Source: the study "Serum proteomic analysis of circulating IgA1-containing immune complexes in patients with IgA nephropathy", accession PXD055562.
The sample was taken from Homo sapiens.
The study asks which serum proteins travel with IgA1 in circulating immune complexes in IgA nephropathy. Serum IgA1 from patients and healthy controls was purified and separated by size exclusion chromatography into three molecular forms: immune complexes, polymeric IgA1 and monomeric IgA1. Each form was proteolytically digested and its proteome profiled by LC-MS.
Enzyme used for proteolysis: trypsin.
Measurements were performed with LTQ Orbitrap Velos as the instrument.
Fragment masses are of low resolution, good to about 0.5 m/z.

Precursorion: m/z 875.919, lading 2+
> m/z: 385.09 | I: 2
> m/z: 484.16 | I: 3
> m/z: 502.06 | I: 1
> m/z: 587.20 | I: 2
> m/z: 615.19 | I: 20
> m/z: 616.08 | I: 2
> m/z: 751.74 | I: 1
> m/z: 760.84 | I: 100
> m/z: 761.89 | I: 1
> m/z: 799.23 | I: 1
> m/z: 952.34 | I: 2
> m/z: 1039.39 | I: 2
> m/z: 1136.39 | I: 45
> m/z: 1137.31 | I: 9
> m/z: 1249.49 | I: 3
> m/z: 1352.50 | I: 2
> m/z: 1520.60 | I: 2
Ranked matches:
1. VMPACLPSPDYMVTAR - 0.90
Intensity explained: 98%
Backbone bonds with an ion: 6 of 15
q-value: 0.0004
Protein's organism: Homo sapiens
Neutral mass: 1749.823 Da
Peak assignments: y8 952.34 | y9 1039.39 | y10 1136.39 | y11 1249.49 | y12 1352.50 | y14 1520.60 | y14²⁺ 760.84 | b5 502.06 | b6 615.19 | b8 799.23 | b5-H2O 484.16 | a6 587.20 | b6+i 616.08 | y10+i 1137.31